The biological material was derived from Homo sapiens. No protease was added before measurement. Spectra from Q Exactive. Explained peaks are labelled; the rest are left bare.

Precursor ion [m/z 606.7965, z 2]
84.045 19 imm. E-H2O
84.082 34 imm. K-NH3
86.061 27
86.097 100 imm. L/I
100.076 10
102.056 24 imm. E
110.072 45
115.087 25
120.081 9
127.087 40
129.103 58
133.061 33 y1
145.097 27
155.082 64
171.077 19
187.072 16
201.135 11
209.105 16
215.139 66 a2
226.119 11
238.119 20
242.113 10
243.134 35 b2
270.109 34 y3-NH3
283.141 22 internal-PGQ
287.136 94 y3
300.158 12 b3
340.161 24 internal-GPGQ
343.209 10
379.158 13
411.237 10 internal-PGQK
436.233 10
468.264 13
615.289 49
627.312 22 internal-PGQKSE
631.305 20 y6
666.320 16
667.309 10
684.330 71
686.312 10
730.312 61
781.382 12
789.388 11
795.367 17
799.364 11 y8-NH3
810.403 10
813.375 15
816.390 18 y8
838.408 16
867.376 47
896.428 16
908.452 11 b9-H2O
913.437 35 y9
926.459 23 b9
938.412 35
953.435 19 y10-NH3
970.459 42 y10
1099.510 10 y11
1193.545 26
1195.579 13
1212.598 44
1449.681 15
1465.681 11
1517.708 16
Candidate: IEGPGQKSEPGN
Conf.: 0.99
Monoisotopic mass: 1211.5782 Da; Mass error: +0.2 ppm; Bonds covered: 7 of 11; Source protein: Dentin sialophosphoprotein (DSPP, Q9NZW4); Organism: Homo sapiens; Precursor neutral mass: 1211.578 Da